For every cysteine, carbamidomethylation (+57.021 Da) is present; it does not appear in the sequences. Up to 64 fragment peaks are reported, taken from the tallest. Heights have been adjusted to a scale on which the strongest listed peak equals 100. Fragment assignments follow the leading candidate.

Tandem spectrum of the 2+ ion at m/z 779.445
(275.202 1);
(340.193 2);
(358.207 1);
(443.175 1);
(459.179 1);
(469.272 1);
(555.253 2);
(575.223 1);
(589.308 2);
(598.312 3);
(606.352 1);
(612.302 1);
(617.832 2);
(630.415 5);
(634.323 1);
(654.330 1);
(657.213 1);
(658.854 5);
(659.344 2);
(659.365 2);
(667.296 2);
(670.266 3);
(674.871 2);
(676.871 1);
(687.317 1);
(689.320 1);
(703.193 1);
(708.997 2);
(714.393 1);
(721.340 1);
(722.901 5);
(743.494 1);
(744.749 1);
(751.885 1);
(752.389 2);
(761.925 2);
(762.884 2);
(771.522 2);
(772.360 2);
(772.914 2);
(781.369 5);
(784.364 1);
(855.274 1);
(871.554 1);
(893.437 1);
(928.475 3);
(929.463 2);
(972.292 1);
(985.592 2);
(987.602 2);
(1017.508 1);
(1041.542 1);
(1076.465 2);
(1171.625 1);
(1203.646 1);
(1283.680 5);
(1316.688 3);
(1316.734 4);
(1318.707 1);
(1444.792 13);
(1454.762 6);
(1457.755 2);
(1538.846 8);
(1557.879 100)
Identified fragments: y(2) at 275.202, b(3)-17 at 340.193, int SENQ at 459.179, int NQIL at 469.272, y(5) at 630.415, y(11)(2+) at 658.854, b(6) at 687.317, y(12)-17(2+) at 714.393, y(12)(2+) at 722.901, y(6) at 743.494, y(7) at 871.554, b(8) at 928.475, y(8) at 985.592, b(9) at 1041.542, b(11) at 1283.680, y(11) at 1316.688, y(12) at 1444.792, precursor at 1557.879
Top candidate: LKDSENQILELKK
Estimated confidence: high, 99%
Modified residues: none | Calculated mass: 1556.8774 Da | Intensity explained: 63% | Backbone bonds with an ion: 8 of 12 | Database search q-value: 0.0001 | Measured neutral mass: 1556.875 Da | Residues whose order the peaks leave open: D3-E5, E10-L11

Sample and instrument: The digesting enzyme was trypsin. The mass spectrometer was timsTOF Pro.